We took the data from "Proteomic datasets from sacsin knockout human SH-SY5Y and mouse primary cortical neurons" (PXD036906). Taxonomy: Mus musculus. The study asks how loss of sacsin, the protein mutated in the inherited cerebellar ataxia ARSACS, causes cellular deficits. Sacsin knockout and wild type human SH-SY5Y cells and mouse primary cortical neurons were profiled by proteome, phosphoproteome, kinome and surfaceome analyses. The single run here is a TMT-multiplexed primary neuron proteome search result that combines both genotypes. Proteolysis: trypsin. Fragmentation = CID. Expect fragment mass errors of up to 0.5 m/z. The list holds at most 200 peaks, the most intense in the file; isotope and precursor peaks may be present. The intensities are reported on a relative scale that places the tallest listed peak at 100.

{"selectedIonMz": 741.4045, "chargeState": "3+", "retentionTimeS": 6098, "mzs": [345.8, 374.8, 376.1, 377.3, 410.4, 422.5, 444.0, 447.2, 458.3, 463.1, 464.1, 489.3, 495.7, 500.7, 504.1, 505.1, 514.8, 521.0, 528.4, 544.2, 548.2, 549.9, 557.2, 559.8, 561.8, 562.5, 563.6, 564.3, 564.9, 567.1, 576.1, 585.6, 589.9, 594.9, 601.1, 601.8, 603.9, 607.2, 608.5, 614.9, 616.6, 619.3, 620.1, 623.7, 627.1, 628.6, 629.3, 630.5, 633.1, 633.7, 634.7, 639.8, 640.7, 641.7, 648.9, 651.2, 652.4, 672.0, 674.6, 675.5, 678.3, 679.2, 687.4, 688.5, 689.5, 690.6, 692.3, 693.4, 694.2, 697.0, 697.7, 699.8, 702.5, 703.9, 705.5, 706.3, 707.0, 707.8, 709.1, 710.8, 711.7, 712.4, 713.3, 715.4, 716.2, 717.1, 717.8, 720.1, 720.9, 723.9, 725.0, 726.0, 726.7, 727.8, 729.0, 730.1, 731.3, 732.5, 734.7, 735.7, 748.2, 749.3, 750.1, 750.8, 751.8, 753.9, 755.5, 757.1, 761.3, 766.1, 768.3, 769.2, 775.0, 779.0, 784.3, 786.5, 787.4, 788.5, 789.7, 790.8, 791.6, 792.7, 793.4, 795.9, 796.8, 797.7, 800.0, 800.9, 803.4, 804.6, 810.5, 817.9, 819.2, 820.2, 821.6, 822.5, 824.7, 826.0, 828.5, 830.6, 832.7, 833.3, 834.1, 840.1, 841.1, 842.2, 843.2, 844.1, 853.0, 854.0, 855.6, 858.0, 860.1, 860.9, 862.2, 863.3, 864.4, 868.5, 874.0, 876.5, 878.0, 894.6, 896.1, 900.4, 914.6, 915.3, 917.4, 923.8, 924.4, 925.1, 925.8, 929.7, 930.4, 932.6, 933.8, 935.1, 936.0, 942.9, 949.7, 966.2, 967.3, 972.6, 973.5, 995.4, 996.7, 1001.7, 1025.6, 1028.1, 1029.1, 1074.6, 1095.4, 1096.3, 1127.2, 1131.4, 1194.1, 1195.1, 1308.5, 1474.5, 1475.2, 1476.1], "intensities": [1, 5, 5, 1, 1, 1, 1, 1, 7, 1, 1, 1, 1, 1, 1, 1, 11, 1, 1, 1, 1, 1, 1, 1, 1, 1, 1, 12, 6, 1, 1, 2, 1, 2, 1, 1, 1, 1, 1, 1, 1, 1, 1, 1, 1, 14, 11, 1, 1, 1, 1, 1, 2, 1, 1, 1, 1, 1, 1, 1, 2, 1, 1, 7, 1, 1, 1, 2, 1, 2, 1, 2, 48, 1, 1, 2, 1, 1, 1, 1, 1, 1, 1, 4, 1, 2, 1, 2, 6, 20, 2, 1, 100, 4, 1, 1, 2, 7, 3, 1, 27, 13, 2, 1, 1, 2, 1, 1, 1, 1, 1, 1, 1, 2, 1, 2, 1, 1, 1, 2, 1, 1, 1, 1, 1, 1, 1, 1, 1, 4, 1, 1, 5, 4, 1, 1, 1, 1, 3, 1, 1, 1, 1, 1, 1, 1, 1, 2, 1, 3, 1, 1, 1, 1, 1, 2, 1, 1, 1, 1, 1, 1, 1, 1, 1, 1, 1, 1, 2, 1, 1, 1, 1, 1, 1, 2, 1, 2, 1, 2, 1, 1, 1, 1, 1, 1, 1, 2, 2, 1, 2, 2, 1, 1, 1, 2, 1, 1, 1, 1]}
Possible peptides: {"(tmt)-GQEYHAIVEFAPFQK(tmt)": "99%"}
Chemical formula: C99[13C]8H158N22[15N]2O27
Cleavages seen: 7 of 14
From protein: UPF3 regulator of nonsense transcripts homolog B (yeast) (Upf3b, Q3ULL6)
Neutral mass: 2221.192 Da
Stretches of unproven order: G1-A6, P12-Q14
Annotated peaks: 374.8 (y(4)(2+)), 376.1 (y(1)), 377.3 (y(1) isotope), 458.3 (b(6)(2+)), 514.8 (b(7)(2+)), 564.3 (b(8)(2+)), 628.6 (b(9)(2+)), 702.5 (b(10)(2+)), 748.2 (y(4)), 749.3 (y(4) isotope), 819.2 (y(5)), 966.2 (y(6)), 967.3 (y(6) isotope)